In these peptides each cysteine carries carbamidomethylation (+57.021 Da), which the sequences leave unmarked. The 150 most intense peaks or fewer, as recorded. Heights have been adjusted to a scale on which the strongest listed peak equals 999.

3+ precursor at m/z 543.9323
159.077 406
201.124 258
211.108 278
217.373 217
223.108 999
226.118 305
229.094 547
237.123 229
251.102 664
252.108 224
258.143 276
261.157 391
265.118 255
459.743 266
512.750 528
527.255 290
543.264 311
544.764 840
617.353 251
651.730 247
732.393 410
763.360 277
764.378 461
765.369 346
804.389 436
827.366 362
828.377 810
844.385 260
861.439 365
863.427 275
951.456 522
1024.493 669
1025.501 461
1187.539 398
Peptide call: INNTYYEDDKINK
Probability: 99%
PTMs: none; Monoisotopic mass: 1628.7682 Da; Backbone bonds with an ion: 6 of 12; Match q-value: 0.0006; Neutral mass: 1628.775 Da
Fragment matches: b2-NH3 211.108, y2 261.157, y8 2+ 512.750, y5 617.353, y6 732.393, y7 861.439, y8 1024.493, y8 isotope 1025.501, y9 1187.539

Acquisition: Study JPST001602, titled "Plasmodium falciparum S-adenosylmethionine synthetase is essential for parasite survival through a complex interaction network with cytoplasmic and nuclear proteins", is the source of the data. Sample details: organism: Plasmodium falciparum; strain: NF54; extract: streptavidin pull-down of biotinylated proteins; method: nanoLC-MS/MS Orbitrap Exploris 480 DDA positive mode. Enzyme: trypsin. Precursor fragmentation: HCD.